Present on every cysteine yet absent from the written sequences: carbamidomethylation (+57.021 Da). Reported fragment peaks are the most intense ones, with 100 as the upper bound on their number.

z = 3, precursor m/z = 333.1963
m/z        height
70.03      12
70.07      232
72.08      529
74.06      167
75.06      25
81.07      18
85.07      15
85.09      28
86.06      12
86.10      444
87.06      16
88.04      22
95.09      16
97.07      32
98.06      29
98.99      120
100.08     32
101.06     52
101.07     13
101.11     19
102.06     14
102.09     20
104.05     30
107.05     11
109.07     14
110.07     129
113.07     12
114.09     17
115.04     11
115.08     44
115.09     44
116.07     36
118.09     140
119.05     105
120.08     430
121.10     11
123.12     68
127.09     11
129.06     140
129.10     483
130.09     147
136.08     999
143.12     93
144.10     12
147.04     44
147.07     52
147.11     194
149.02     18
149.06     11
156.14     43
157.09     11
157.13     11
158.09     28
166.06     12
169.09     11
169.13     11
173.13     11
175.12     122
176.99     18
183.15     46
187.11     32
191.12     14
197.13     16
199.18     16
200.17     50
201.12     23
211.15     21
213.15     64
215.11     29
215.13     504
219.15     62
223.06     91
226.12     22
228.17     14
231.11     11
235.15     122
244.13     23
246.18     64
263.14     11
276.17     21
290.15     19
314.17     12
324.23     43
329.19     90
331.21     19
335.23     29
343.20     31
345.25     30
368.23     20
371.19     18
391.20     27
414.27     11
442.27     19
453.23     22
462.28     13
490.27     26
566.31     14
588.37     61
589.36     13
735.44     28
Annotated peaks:
136.08,immonium Y
72.08,immonium V
129.10,y1-18
120.08,immonium F
147.11,y1
74.06,y1^2+
130.09,y1-17
235.15,a2
246.18,y2
588.37,y5
343.20,KDV internal
345.25,y3
735.44,y6
391.20,FKD internal
490.27,VFKD internal
88.04,immonium D
368.23,y6^2+
101.11,immonium K
442.27,y4-18
228.17,y2-18
314.17,DVV internal
173.13,y3^2+
263.14,b2
Peptide candidates:
  YVFKDVVK: very likely, 95%
Modified residues: none
Elemental formula: C49H76N10O12
Calculated mass: 996.5644 Da
Precursor error: +2.7 ppm
Explained intensity: 48%
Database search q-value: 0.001
Measured neutral mass: 996.567 Da

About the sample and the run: This one is from Mus musculus. Sample conditions: strain: C57BL/6; material: testis extract; genotype: Mael knockout; time: 3 months of age; treatment: anti-ORF1p immunoprecipitation; rnase treatment: none. The protease used was trypsin. How were the spectra acquired? On Q Exactive, using HCD.